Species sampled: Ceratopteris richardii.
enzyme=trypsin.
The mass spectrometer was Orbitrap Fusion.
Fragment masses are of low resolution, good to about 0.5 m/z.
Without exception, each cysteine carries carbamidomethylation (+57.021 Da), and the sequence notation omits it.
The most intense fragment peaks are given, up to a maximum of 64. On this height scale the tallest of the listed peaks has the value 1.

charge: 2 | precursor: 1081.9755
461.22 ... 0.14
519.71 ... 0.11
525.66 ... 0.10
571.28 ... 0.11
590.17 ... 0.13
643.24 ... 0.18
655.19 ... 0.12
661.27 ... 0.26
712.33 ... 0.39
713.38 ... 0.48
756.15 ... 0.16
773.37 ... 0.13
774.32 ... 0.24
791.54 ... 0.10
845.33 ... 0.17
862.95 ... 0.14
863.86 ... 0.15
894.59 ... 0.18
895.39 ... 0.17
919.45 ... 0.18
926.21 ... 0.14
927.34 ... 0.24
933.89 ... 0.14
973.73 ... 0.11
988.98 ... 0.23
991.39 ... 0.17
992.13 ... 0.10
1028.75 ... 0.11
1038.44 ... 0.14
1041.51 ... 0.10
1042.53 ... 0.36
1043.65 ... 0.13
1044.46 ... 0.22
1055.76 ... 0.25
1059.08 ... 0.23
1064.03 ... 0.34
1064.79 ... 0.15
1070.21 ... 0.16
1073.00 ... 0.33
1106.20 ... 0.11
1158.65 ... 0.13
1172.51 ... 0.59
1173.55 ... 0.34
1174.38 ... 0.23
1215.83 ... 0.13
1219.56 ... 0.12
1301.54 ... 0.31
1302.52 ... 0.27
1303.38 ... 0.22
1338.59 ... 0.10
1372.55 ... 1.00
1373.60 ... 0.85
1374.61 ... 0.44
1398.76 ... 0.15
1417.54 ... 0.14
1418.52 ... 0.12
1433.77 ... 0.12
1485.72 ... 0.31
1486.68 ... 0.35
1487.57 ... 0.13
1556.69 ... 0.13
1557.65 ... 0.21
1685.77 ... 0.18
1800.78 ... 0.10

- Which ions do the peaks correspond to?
  461.22: b(4)-NH3; 590.17: b(5)-NH3; 655.19: y(5); 661.27: b(6)-NH3; 712.33: y(6); 773.37: b(7)-H2O; 774.32: b(7)-NH3; 845.33: b(8)-NH3; 991.39: b(9); 1041.51: y(9); 1073.00: p-H2O++; 1172.51: y(10); 1173.55: y(10) isotope; 1219.56: b(11)-H2O; 1301.54: y(11); 1302.52: y(11) isotope; 1338.59: b(12); 1372.55: y(12); 1373.60: y(12) isotope; 1485.72: y(13); 1486.68: y(13) isotope; 1556.69: y(14); 1685.77: y(15); 1800.78: y(16)

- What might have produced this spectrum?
  * QSFDEAIAEMDTIGEESYK - secure

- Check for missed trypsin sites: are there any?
  None.

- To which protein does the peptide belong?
  14-3-3 domain-containing protein (KP509_37G003300, A0A8T2Q4X2), residues 200 to 218.